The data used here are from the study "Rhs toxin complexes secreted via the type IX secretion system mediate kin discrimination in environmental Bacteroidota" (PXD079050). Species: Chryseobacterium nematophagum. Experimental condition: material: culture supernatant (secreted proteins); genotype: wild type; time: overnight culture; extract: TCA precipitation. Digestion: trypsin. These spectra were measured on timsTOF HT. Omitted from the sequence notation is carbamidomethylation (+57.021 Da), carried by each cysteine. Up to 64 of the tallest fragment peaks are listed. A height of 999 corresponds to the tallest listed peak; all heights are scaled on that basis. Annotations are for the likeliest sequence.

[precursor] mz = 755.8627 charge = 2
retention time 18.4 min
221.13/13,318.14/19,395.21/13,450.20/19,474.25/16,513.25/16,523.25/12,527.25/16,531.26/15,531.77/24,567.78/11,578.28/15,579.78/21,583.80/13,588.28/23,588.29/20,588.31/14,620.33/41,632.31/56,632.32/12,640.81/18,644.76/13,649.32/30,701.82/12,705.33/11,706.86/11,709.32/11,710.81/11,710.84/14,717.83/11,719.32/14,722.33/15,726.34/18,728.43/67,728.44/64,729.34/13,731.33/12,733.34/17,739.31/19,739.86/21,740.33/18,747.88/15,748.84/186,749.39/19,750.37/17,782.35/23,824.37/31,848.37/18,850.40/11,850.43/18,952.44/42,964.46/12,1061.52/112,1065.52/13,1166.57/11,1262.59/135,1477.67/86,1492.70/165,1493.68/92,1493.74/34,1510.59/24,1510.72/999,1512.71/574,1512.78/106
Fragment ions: 1510.72: precursor | 1262.59: y11 | 1061.52: y9 | 620.33: y5 | 579.78: y10-17(2+) | 588.29: y10(2+) | 318.14: b3-18 | 450.20: b4 | 850.43: y7 | 531.26: y9(2+) | 221.13: a2 | 964.46: y8 | 705.33: y12(2+)
First choice: TFSNPNTESTKER (90%)
PTMs: none
Molecular formula: C62H99N19O25
Monoisotopic mass: 1509.7059 Da
Precursor error: +3.2 ppm
Bond coverage: 7 of 12
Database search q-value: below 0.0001
Source protein: DUF255 domain-containing protein (D1632_15805, A0A3M7LAG2)
Residues: 91-103
Neutral mass: 1509.711 Da
Residues whose order the peaks leave open: T7-E8, S9-R13